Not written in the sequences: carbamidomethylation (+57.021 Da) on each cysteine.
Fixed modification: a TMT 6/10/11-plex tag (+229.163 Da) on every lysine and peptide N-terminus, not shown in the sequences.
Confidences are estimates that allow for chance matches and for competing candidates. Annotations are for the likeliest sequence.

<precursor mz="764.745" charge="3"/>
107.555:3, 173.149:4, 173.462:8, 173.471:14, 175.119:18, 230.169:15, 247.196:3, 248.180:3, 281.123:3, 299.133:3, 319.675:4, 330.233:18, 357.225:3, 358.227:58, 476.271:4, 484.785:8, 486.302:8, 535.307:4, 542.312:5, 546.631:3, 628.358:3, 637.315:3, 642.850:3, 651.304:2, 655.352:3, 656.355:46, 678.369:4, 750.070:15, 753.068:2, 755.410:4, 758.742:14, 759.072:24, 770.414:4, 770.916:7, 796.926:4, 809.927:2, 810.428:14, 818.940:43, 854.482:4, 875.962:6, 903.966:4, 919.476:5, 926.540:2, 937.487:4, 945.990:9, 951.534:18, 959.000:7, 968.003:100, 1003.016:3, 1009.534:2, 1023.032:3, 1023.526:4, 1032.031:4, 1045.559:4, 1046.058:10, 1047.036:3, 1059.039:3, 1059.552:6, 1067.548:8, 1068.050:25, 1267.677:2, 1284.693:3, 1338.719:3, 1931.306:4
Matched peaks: 175.12 -> y1, 230.17 -> tag ion, 281.12 -> int PSN-H2O, 299.13 -> int PSN, 330.23 -> a1, 358.23 -> b1, 476.27 -> y9-NH3²⁺, 484.79 -> y9²⁺, 486.30 -> y4, 535.31 -> y10²⁺, 542.31 -> b3, 628.36 -> a4, 642.85 -> y13²⁺, 656.36 -> b4, 678.37 -> y14²⁺, 758.74 -> prec-H2O³⁺, 759.07 -> prec-NH3³⁺, 770.41 -> y16²⁺, 809.93 -> y17-H2O²⁺, 810.43 -> y17-NH3²⁺, 818.94 -> y17²⁺, 854.48 -> y8-NH3, 875.96 -> y18²⁺, 903.97 -> b17²⁺, 919.48 -> y19²⁺, 937.49 -> b7, 951.53 -> y9-NH3, 959.00 -> y20-H2O²⁺, 968.00 -> y20²⁺, 1003.02 -> b19²⁺, 1059.55 -> b20²⁺, 1267.68 -> y13-NH3, 1284.69 -> y13, 1338.72 -> y14-NH3
Putative peptide: QPSNPPSAGGTTPGATRPTIR
Confidence: near certain
Runners-up: none
Formula: C94[13C]4H163N30[15N]O32
Bonds covered: 12 of 20
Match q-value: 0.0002
Source protein: Spt20-like SEP domain-containing protein (CTHT_0007190, G0RYM2)
Residues: 55-75
Observed mass: 2291.213 Da
Stretches of unproven order: P6-S7, G9-T11, P13-R17, P18-T19

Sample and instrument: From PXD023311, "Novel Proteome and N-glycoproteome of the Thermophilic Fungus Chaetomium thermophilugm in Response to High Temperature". This one is from Thermochaetoides thermophila. Sample conditions: strain: CGMCC 3.17990; material: mycelium; medium: CCM medium; time: 3 days growth; temperature: 30, 50 and 55 °C mixed in one TMT set; fraction: 10. Proteins were cut into peptides with trypsin. The spectra come from Q Exactive Plus, and fragmentation was by HCD.